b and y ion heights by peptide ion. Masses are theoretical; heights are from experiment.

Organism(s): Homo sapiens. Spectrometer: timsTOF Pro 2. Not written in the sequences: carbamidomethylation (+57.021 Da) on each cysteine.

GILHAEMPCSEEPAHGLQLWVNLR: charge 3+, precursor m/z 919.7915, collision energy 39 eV
(421.256 8.46) [b4]
(492.293 20.00) [b5]
(613.271 41.16) [b11²⁺]
(618.354 100.00) [y10²⁺]
(621.336 22.69) [b6]
(677.792 54.25) [b12²⁺]
(687.394 39.99) [y5]
(702.399 64.60) [y12²⁺]
(752.376 52.29) [b7]
(800.478 46.53) [y6]
(830.366 48.85) [b15²⁺]
(849.429 18.08) [b8]
(858.877 32.69) [b16²⁺]
(915.419 36.16) [b17²⁺]
(928.536 42.31) [y7]
(979.448 41.53) [b18²⁺]
(1003.499 48.46) [y17²⁺]
(1041.620 52.29) [y8]
(1069.020 36.55) [y18²⁺]
(1096.491 25.39) [b10]
(1098.642 21.15) [y9]
(1133.541 42.70) [y19²⁺]
(1169.059 47.31) [y20²⁺]
(1225.534 3.46) [b11]
(1235.701 4.23) [y10]
(1237.589 25.00) [y21²⁺]
(1294.131 22.69) [y22²⁺]

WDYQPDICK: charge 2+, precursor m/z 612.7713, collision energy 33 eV
(302.114 53.81) [b2]
(307.143 57.37) [y2]
(420.228 51.76) [y3]
(535.254 49.76) [y4]
(593.235 29.96) [b4]
(632.307 100.00) [y5]
(760.366 48.22) [y6]
(923.429 60.94) [y7]
(1038.456 53.32) [y8]

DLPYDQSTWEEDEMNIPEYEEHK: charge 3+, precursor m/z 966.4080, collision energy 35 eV
(466.211 100.00) [y7²⁺]
(542.257 61.18) [y4]
(705.320 50.63) [y5]
(709.816 61.87) [y11²⁺]
(831.851 69.73) [y13²⁺]
(834.363 46.70) [y6]
(931.416 53.27) [y7]
(1044.500 53.96) [y8]
(1106.479 43.43) [b9]
(1147.481 68.41) [y18²⁺]
(1158.543 40.14) [y9]
(1204.995 21.06) [y19²⁺]
(1286.526 56.59) [y20²⁺]
(1289.583 59.23) [y10]

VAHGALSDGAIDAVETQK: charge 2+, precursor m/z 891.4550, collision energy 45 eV
(365.193 26.56) [b4]
(436.230 48.58) [b5]
(505.262 42.38) [y4]
(549.314 40.67) [b6]
(604.330 36.16) [y5]
(636.346 45.19) [b7]
(675.367 41.24) [y6]
(790.394 94.34) [y7]
(808.395 53.66) [b9]
(879.432 23.73) [b10]
(1031.537 100.00) [y10]
(1107.543 42.38) [b12]
(1146.564 56.49) [y11]
(1233.596 49.15) [y12]
(1277.648 80.22) [b14]
(1346.680 65.53) [y13]
(1417.717 44.07) [y14]

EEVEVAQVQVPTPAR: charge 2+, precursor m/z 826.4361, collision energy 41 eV
(343.209 56.54) [y3]
(444.257 39.67) [y4]
(487.203 30.44) [b4]
(541.309 100.00) [y5]
(586.272 29.35) [b5]
(640.378 44.56) [y6]
(657.309 34.79) [b6]
(768.436 65.77) [y7]
(785.368 45.12) [b7]
(867.505 61.43) [y8]
(884.436 53.81) [b8]
(995.563 65.23) [y9]
(1012.495 43.48) [b9]
(1066.600 79.35) [y10]
(1165.669 48.90) [y11]

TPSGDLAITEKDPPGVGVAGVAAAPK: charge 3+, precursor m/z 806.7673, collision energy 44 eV
(386.240 18.12) [y4]
(457.277 30.08) [y5]
(458.188 44.56) [b5]
(571.272 40.94) [b6]
(595.848 100.00) [y14²⁺]
(613.367 31.15) [y7]
(614.806 42.38) [b12²⁺]
(642.309 43.12) [b7]
(663.333 28.98) [b13²⁺]
(684.404 36.60) [y8]
(740.370 57.62) [b15²⁺]
(755.393 20.29) [b8]
(789.904 3.26) [b16²⁺]
(832.454 49.27) [y18²⁺]
(840.494 58.69) [y10]
(867.949 7.97) [b18²⁺]
(903.468 45.29) [b19²⁺]
(939.562 27.17) [y11]
(981.513 68.85) [b21²⁺]
(985.484 18.12) [b10]
(996.584 30.79) [y12]
(1093.636 17.40) [y13]
(1113.579 68.85) [b11]
(1190.689 17.75) [y14]

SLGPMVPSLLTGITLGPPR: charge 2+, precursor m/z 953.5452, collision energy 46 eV
(426.246 41.92) [y4]
(486.238 38.13) [b5]
(539.330 20.28) [y5]
(585.307 100.00) [b6]
(640.378 34.01) [y6]
(753.462 19.59) [y7]
(810.483 28.17) [y8]
(882.475 16.15) [b9]
(911.531 31.96) [y9]
(995.559 13.75) [b10]
(1024.615 23.02) [y10]
(1224.731 14.43) [y12]
(1321.784 11.00) [y13]

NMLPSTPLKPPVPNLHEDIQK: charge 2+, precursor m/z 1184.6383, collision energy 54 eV
(359.175 81.74) [b3]
(456.228 76.66) [b4]
(503.282 85.40) [y4]
(769.384 35.77) [y6]
(982.539 37.23) [b9]
(1093.564 86.87) [y9]
(1176.645 59.86) [b11]
(1275.713 50.34) [b12]
(1386.738 100.00) [y12]

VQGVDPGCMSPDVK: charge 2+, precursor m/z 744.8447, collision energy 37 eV
(285.156 65.09) [b3]
(458.261 100.00) [y4]
(596.304 76.32) [b6]
(990.438 59.77) [y9]
(1261.555 31.96) [y12]

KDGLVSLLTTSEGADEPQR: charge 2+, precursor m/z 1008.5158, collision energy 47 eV
(400.230 40.45) [y3]
(513.303 32.59) [b5]
(529.273 72.46) [y4]
(644.300 35.40) [y5]
(713.419 46.07) [b7]
(772.358 44.95) [y7]
(826.503 100.00) [b8]
(901.401 20.23) [y8]
(927.551 27.54) [b9]
(988.433 35.96) [y9]
(1089.481 20.23) [y10]
(1190.528 45.51) [y11]
(1301.695 14.05) [b13]
(1303.612 70.21) [y12]
(1416.697 61.23) [y13]
(1602.797 27.54) [y15]

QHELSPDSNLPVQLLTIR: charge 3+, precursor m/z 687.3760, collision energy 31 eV
(288.203 5.06) [y2]
(395.167 47.19) [b3]
(470.303 54.49) [y8²⁺]
(502.335 47.19) [y4]
(508.251 64.06) [b4]
(595.283 48.32) [b5]
(615.419 46.07) [y5]
(723.355 86.52) [b13²⁺]
(743.477 50.59) [y6]
(807.363 61.82) [b7]
(842.546 47.75) [y7]
(894.395 46.07) [b8]
(939.599 77.54) [y8]
(943.505 57.86) [b17²⁺]
(1008.438 100.00) [b9]
(1052.683 36.52) [y9]
(1121.522 21.35) [b10]
(1368.785 42.70) [y12]